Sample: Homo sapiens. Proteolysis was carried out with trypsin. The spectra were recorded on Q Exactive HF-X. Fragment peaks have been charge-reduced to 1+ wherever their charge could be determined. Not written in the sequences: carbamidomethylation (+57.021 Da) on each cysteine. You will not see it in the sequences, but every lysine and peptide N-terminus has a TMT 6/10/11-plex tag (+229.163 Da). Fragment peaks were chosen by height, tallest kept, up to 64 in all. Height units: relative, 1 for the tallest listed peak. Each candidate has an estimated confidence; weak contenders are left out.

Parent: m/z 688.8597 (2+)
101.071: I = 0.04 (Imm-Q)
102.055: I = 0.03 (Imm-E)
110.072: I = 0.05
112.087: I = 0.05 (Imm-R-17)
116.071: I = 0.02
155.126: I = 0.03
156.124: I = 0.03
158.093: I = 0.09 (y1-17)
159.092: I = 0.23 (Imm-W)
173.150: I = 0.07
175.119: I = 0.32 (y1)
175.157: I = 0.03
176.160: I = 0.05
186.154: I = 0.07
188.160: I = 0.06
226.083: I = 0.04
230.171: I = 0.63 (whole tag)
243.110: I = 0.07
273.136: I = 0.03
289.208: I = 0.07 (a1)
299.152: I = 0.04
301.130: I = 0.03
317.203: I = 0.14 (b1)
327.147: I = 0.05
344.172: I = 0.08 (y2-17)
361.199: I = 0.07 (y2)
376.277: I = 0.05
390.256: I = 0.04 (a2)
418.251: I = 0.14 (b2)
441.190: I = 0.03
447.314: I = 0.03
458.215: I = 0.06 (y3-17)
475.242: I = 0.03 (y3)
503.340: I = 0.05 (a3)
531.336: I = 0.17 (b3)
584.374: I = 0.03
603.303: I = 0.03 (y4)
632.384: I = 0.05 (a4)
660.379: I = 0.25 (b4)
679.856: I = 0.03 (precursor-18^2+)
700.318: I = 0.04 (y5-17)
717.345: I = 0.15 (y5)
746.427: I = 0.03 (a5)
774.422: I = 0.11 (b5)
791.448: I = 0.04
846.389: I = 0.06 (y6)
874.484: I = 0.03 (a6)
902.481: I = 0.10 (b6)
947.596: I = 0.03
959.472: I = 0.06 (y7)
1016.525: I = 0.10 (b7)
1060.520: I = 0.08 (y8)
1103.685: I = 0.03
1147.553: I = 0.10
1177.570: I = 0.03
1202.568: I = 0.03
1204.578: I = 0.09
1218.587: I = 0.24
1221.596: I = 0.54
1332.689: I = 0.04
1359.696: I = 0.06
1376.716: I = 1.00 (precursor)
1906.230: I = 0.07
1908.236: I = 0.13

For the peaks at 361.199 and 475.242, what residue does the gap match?
Peak-to-peak difference 114.043; matches asparagine (N), residue mass 114.043.

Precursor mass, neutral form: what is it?
1375.705 Da, calculated as (m/z − 1.00728) × 2.

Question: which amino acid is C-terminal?
R, arginine.

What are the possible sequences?
STLENQNWR
Estimated confidence: high

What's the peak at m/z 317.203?
Peak m/z 317.203 -> b1: the first residue (S), charge 1+.